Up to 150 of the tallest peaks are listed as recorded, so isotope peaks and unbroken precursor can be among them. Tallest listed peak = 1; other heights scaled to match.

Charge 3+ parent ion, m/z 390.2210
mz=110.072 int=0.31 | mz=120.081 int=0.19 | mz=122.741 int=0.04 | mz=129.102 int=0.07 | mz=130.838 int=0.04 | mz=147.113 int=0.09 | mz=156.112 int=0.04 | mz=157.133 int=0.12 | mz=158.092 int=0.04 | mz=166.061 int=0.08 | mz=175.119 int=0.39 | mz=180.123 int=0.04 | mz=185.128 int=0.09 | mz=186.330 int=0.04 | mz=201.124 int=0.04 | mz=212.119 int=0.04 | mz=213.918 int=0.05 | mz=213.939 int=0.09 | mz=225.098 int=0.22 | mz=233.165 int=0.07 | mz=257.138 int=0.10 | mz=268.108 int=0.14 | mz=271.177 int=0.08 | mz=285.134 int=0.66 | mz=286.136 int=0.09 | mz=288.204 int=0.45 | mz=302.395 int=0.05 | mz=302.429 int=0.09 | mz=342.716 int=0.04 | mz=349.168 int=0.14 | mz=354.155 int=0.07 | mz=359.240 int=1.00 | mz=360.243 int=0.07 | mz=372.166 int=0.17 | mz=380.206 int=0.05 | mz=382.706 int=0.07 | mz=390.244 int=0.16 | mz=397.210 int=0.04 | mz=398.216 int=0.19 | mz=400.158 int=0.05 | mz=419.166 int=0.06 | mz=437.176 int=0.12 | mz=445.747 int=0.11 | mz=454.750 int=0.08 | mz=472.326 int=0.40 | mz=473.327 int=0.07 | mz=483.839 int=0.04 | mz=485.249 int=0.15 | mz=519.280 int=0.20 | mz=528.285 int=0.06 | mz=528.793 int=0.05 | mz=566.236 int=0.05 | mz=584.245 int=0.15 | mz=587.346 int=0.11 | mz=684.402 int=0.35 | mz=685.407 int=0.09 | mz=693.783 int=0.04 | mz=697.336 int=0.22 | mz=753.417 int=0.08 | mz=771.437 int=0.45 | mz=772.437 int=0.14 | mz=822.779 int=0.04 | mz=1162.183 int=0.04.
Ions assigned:
- y1, 175.12
- y2, 288.20
- y3, 359.24
- y3^2+, 180.12
- y4, 472.33
- y5, 587.35
- y6, 684.40
- y7, 771.44
- y8^2+, 454.75
- y9^2+, 528.29
- b3, 398.22
- b4, 485.25
- b6, 697.34
- b6^2+, 349.17
- y1-17, 158.09
- y2-17, 271.18
- y7-18, 753.42
- y8-18^2+, 445.75
- y9-18^2+, 519.28
- b3-18, 380.21
- a2, 233.17
- int(LA-28), 157.13
- int(LA), 185.13
- int(HS), 225.10
- int(FH-28), 257.14
- int(FH), 285.13
- int(FHS-18), 354.16
- int(FHS), 372.17
- int(PDLA), 397.21
- int(HSPD), 437.18
- imm H, 110.07
- imm F, 120.08
- int(FH) isotope, 286.14
- y3 isotope, 360.24
- y4 isotope, 473.33
- y6 isotope, 685.41
- y7 isotope, 772.44
Assignment: IFHSPDLAIR [99%]
Mods: none; Elemental formula: C54H85N15O14; Monoisotopic mass: 1167.6400 Da; Error: +1.0 ppm; Matched intensity: 81%; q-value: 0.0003; Cleavage: one end was not made by the enzyme; Order not shown by the fragments: none

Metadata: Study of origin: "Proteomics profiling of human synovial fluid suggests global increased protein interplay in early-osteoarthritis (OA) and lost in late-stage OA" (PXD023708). The sample was obtained from Homo sapiens. Recorded for this sample: material: synovial fluid; clinical group: knee osteoarthritis. Digested with trypsin. Spectra were acquired by HCD fragmentation; the instrument was Q Exactive HF-X.